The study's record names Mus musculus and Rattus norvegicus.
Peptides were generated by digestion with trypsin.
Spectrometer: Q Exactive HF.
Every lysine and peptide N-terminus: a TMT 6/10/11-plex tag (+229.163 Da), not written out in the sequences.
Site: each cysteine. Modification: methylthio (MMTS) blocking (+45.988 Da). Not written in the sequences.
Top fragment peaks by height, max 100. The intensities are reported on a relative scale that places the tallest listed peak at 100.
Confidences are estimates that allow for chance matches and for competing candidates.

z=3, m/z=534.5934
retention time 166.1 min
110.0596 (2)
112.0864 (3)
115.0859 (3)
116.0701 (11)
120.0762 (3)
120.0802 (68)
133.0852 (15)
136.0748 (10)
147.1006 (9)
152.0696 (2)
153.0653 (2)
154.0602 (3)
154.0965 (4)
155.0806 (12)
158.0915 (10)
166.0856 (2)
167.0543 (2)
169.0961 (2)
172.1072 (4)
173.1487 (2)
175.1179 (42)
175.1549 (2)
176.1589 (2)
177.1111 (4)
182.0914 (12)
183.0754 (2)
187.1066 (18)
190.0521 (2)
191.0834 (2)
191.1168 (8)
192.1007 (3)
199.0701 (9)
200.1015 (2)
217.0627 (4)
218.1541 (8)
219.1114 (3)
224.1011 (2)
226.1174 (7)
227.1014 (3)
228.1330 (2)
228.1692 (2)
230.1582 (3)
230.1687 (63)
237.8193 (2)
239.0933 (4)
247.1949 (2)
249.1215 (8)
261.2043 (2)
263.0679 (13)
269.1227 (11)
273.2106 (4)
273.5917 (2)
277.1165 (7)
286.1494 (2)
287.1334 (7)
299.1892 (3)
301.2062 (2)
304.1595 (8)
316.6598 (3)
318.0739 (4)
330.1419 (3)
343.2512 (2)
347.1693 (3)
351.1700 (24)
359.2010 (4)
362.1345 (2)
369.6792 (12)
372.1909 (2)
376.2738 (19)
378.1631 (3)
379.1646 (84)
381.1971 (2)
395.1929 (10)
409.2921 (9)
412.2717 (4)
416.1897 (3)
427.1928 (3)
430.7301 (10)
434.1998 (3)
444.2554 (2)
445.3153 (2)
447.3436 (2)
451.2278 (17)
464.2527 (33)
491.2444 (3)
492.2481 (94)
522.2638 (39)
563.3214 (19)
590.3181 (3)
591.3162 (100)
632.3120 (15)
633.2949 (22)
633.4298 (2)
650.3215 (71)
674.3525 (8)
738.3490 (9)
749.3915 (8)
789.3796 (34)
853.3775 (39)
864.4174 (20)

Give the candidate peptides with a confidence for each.
CLVM(+15.99)DVQAFER
Confidence: high, 99%
Other candidates: none

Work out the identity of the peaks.
112.0864 [imm(R-NH3)], 120.0802 [imm(F)], 158.0915 [y1-NH3], 172.1072 [int. QA-CO], 175.1179 [y1], 191.1168 [int. AF-CO], 200.1015 [int. QA], 219.1114 [int. AF], 226.1174 [y3++], 228.1330 [int. VQ], 230.1687 [tag ion], 249.1215 [int. FE-CO], 263.0679 [int. M(+15.99)D], 277.1165 [int. FE], 286.1494 [y2-H2O], 287.1334 [y2-NH3], 304.1595 [y2], 316.6598 [y5-H2O++], 347.1693 [int. QAF], 351.1700 [a1], 362.1345 [int. VM(+15.99)D], 379.1646 [b1], 434.1998 [y3-NH3], 451.2278 [y3], 464.2527 [a2], 492.2481 [b2], 522.2638 [y4], 563.3214 [a3], 591.3162 [b3], 632.3120 [y5-H2O], 633.2949 [y5-NH3], 650.3215 [y5], 674.3525 [b4-CH4SO], 738.3490 [b4], 749.3915 [y6], 789.3796 [b5-CH4SO], 853.3775 [b5], 864.4174 [y7]

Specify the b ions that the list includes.
b1, b2, b3, b4 and b5.

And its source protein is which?
cAMP-dependent protein kinase type II-alpha regulatory subunit (Prkar2a, P12367, Mus musculus), residues 356 to 366; number of other genes with the same peptide: 1.